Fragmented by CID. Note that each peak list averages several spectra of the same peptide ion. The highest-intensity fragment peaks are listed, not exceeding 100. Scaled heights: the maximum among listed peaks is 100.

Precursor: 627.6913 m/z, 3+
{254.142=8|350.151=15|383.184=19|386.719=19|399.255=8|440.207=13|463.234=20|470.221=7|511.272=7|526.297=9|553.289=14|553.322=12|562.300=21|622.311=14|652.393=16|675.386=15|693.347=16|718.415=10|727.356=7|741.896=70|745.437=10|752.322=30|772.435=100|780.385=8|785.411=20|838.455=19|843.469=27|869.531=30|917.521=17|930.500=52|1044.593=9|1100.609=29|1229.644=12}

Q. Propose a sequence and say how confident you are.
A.
- IVVSPGVEGISAPLVLHGH (99%)

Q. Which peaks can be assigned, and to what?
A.
350.15 y3 +HGH
463.23 y4 +L
562.30 y5 +V
675.39 y6 +L
772.44 y7 +P
386.72 y7++
843.47 y8 +A
930.50 y9 +S
1100.61 y11 +GI
1229.64 y12 +E
741.90 y15++ +PGV
785.41 y16++ +S
399.26 b4
553.32 b6 +PG
652.39 b7 +V
838.46 b9 +EG
254.14 internal-PGV
383.18 internal-PGVE
440.21 internal-PGVEG
553.29 internal-PGVEGI

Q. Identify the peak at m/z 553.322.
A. m/z 553.322 is b6: the first 6 residues (IVVSPG), charge 1+.

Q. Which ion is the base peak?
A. m/z 772.435: y7, the last 7 residues (PLVLHGH), charge 1+.